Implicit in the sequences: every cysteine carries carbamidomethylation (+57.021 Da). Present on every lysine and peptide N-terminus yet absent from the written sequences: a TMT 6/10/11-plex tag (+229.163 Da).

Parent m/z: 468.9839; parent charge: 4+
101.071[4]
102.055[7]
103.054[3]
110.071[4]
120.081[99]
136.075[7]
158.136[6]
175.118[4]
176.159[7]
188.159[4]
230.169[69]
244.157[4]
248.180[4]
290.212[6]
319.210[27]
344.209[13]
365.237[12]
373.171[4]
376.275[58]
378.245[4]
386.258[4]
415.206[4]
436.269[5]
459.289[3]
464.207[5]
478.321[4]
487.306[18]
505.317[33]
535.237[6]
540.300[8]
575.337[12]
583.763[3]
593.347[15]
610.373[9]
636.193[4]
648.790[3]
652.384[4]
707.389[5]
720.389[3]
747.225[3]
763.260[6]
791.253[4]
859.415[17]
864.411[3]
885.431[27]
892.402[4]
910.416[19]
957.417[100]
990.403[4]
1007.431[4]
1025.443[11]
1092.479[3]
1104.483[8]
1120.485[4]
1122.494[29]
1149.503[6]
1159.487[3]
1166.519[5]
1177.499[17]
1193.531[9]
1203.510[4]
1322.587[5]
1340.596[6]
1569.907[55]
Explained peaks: 376.28 [y1 +K], 505.32 [y2 +E], 652.38 [y3 +F], 535.24 [y6^2 +D[+37.9469]YT], 1166.52 [y7 +P], 583.76 [y7^2], 593.35 [b3 +YLS], 707.39 [b4 +N], 957.42 [b6 +PD[+37.9469]], 1120.49 [b7 +Y], 487.31 [y2-H2O], 244.16 [y2-H2O^2], 1149.50 [y7-NH3], 575.34 [b3-H2O], 1203.51 [b8-H2O], 365.24 [a1], 478.32 [a2], 1092.48 [a7], 791.25 [int. PD[+37.9469]YTFE], 102.06 [imm E], 120.08 [imm F], 136.08 [imm Y], 230.17 [whole tag]
Top hit: YLSNPDYTFEK with a calcium ion in place of two protons (+37.947 Da); the site is not settled, probability 90%
Observed mass: 1871.906 Da

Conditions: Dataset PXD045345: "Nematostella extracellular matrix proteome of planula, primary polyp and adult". Species: Nematostella vectensis. The sample was digested using trypsin. The instrument was Q Exactive.